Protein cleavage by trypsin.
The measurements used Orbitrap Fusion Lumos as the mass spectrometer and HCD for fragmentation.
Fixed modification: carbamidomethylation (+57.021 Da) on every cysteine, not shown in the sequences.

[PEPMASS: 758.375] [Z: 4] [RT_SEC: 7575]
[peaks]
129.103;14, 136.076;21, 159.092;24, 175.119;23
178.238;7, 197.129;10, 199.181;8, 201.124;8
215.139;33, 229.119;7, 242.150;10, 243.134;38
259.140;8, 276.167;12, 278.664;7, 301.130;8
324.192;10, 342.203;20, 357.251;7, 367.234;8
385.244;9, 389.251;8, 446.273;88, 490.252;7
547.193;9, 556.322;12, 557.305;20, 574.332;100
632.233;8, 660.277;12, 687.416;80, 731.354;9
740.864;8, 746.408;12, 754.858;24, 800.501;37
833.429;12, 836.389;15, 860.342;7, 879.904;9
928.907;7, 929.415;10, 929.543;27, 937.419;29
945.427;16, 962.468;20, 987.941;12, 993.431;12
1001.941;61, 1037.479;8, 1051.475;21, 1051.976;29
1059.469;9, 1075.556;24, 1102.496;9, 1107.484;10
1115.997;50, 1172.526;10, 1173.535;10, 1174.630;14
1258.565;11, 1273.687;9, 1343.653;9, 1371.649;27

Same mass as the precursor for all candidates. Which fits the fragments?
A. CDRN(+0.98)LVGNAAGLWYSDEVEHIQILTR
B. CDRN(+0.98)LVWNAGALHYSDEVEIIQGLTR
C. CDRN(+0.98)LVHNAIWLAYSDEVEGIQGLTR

Candidate B.

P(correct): 98%
Fragment annotation: 175.119: y1; 276.167: y2; 389.251: y3; 446.273: y4; 574.332: y5; 687.416: y6; 800.501: y7; 929.543: y8; 547.193: b4; 660.277: b5; 945.427: b7; 1059.469: b8; 1258.565: b11; 1371.649: b12; 754.858: b13 2+; 836.389: b14 2+; 879.904: b15 2+; 937.419: b16 2+; 1001.941: b17 2+; 1051.475: b18 2+; 1115.997: b19 2+; 259.140: y2-NH3; 556.322: y5-H2O; 557.305: y5-NH3; 278.664: y5-H2O 2+; 928.907: b16-NH3 2+; 993.431: b17-NH3 2+; 1107.484: b19-NH3 2+; 1343.653: a12; 197.129: int LT-H2O; 201.124: int N(+0.98)L-CO; 215.139: int LT; 229.119: int N(+0.98)L; 242.150: int IQ; 243.134: int EI; 301.130: int WN; 324.192: int VEI-H2O; 342.203: int VEI; 136.076: Y immonium; 159.092: W immonium; 929.415: b16-NH3 2+ isotope; 1051.976: b18 2+ isotope